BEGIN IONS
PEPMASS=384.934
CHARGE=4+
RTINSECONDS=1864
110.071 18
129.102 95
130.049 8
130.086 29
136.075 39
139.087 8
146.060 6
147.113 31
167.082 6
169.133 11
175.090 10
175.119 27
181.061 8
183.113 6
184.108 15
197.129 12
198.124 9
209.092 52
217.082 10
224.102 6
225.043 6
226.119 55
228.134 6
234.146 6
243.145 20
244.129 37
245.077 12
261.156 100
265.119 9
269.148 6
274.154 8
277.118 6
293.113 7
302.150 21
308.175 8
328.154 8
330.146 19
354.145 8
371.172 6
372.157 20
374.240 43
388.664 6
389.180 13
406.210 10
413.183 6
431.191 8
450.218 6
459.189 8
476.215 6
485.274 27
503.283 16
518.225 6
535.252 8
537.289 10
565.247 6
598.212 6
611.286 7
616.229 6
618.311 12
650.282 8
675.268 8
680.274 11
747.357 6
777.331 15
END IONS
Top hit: LMAVHAHPDDESSK (high)
Mods: none
Chemical formula: C64H101N19O23S
Calculated monoisotopic mass: 1535.7038 Da
Intensity explained: 22%
Backbone bonds with an ion: 7 of 13
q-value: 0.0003
Neutral mass: 1535.707 Da
Order not fixed by the main ion series: L1-A3, V4-H7, E11-S12
Assignments: 147.113: y1, 234.146: y2, 450.218: y4, 565.247: y5, 680.274: y6, 777.331: y7, 611.286: y11++, 129.102: y1-H2O, 130.086: y1-NH3, 535.252: b10-H2O++, 110.071: imm. H
Likely interfering peptide: NKYEDEINK, charge 3, m/z 384.86; its peaks: 243.145: b2, 261.156: y2, 374.240: y3, 406.210: b3, 503.283: y4, 618.311: y5, 650.282: b5, 747.357: y6

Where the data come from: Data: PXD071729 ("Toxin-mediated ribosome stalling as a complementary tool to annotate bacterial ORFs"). Sample species: Mycobacterium tuberculosis H37Rv. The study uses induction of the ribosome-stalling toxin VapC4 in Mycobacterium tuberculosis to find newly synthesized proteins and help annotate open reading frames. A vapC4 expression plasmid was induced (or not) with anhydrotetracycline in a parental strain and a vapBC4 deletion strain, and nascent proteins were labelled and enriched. Protease: trypsin. The mass spectrometer used for acquisition was Orbitrap Eclipse.